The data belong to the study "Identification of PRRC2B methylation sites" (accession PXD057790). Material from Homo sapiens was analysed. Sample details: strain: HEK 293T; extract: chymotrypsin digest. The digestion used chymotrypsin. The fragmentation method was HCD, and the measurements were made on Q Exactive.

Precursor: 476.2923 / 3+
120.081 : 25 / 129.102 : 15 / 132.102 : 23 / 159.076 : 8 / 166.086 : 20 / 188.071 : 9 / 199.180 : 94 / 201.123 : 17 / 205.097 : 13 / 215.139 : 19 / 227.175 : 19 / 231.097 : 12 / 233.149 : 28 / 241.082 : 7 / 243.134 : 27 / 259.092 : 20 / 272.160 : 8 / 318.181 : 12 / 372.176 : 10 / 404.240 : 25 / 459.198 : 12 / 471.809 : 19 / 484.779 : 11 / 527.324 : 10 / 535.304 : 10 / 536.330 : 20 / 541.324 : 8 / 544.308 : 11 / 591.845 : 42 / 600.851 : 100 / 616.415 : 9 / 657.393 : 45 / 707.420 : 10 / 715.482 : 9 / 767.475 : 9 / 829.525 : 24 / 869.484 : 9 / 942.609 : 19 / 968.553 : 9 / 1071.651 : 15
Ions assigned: 132.102 y(1), 199.180 a(2), 201.123 VT internal, 215.139 y(2)-H2O, 227.175 b(2), 231.097 EE-CO internal, 233.149 y(2), 241.082 EE-H2O internal, 243.134 IE internal, 259.092 EE internal, 372.176 IEE internal, 471.809 y(8)^2, 527.324 y(9)-H2O^2, 536.330 y(9)^2, 591.845 y(10)-H2O^2, 600.851 y(10)^2, 616.415 y(5), 657.393 y(11)^2, 715.482 y(6), 829.525 y(7), 942.609 y(8), 1071.651 y(9)
Peptide matches:
  IIEELNVRKVTL - 99%
PTMs: none | Molecular formula: C64H115N17O19 | Mass error: -0.3 ppm | Backbone bonds with an ion: 9 of 11 | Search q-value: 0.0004 | From protein: Isoleucine--tRNA ligase, cytoplasmic (IARS1, P41252) | Position in protein: 870-881 | Species: Homo sapiens | Observed mass: 1425.855 Da | Order taken from the database: R8-V10